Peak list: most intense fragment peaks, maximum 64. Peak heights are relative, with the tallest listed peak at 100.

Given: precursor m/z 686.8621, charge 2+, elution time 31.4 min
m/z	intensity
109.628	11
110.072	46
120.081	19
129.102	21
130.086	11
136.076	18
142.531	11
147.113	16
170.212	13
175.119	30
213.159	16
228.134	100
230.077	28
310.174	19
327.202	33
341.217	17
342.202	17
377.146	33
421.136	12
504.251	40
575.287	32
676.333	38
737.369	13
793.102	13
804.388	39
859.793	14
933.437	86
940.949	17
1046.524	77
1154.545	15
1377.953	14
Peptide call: GAVVLEQTAGQGSR
Est. probability: 0.99
PTMs: none | Formula: C56H97N19O21 | Matched intensity: 58% | Bond coverage: 8 of 13
Fragment matches:
109.628	11	unassigned
110.072	46	unassigned
120.081	19	unassigned
129.102	21	unassigned
130.086	11	unassigned
136.076	18	unassigned
142.531	11	unassigned
147.113	16	unassigned
170.212	13	unassigned
175.119	30	y1
213.159	16	internal-VL
228.134	100	b3
230.077	28	unassigned
310.174	19	unassigned
327.202	33	b4
341.217	17	unassigned
342.202	17	internal-VLE
377.146	33	unassigned
421.136	12	unassigned
504.251	40	y5
575.287	32	y6
676.333	38	y7
737.369	13	unassigned
793.102	13	unassigned
804.388	39	y8
859.793	14	unassigned
933.437	86	y9
940.949	17	unassigned
1046.524	77	y10
1154.545	15	unassigned
1377.953	14	unassigned

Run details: The peptides result from digestion with trypsin. The spectra come from Q Exactive, and fragmentation was by HCD.